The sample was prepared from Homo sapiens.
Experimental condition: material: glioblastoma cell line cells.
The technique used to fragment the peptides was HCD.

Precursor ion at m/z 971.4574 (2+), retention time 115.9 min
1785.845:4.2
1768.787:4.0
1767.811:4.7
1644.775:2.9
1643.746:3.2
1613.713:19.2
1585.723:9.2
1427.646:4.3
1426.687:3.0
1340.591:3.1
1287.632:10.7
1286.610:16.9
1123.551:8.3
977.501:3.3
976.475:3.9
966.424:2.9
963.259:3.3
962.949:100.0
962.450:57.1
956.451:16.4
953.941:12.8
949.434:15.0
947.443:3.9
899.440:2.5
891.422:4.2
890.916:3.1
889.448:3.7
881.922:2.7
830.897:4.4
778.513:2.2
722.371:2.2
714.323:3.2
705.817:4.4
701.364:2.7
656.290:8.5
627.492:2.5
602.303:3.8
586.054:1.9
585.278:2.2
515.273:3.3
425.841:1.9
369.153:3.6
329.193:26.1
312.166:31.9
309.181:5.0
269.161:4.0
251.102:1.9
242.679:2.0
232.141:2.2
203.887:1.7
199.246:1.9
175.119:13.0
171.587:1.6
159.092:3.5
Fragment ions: 159.092 (immonium W); 175.119 (y1); 232.141 (y2); 312.166 (y3-NH3); 329.193 (y3); 369.153 (b4); 515.273 (y4); 585.278 (y5-NH3); 602.303 (y5); 656.290 (b6); 701.364 (y6); 705.817 (b13-NH3(2+)); 714.323 (b13(2+)); 830.897 (y14(2+)); 889.448 (y8); 890.916 (y15-NH3(2+)); 891.422 (y15-NH3(2+) iso1); 899.440 (y15(2+)); 962.450 (prec-H2O(2+)); 962.949 (prec-NH3(2+)); 966.424 (b8); 976.475 (y9); 1123.551 (y10); 1286.610 (y11); 1340.591 (b12); 1427.646 (b13); 1585.723 (a14); 1613.713 (b14); 1643.746 (y14-NH3); 1767.811 (b16)
Best match: GSHSMRYFSTSVSWPGR
Probability correct: 0.99
Bond coverage: 13 of 16; Neutral mass: 1940.900 Da; Residues whose order the peaks leave open: G1-S2, M5-R6, T10-S11